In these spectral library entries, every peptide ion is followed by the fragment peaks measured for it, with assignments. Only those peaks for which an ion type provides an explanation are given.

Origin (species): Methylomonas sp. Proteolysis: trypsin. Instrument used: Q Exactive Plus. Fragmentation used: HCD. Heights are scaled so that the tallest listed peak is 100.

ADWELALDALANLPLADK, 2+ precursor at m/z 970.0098
[129.102, 10] y1-H2O
[147.113, 10] y1
[159.092, 55] imm W
[211.144, 11] internal LP
[262.140, 13] y2
[282.182, 8] internal PLA
[300.156, 13] internal ALD
[316.129, 21] internal WE
[333.177, 23] y3
[371.192, 10] internal ALDA
[373.149, 18] b3
[397.208, 17] internal PLAD
[429.212, 13] internal WEL
[431.157, 11] internal DWE
[502.192, 20] b4
[543.314, 100] y5
[615.280, 13] b5
[656.399, 19] y6
[686.314, 17] b6
[770.443, 15] y7
[841.481, 25] y8
[954.571, 12] y9
[1025.600, 13] y10
[1140.626, 17] y11
[1253.716, 15] y12
[1324.745, 16] y13
Confidence: very strong

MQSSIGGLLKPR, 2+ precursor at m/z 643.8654
[101.071, 15] imm Q
[104.053, 79] imm M
[175.119, 20] y1
[216.098, 9] internal QS
[228.134, 9] internal IGG
[243.080, 23] b2-NH3
[260.106, 53] b2
[272.171, 33] y2
[347.138, 13] b3
[400.266, 14] y3
[416.159, 13] b4-H2O
[513.352, 12] y4
[569.341, 8] y11-H2O(2+)
[569.837, 10] y11-NH3(2+)
[683.456, 16] y6
[740.477, 99] y7
[853.562, 27] y8
[940.594, 31] y9
[1010.606, 7] y10-NH3
[1027.627, 100] y10
[1138.657, 7] y11-NH3
Confidence: very strong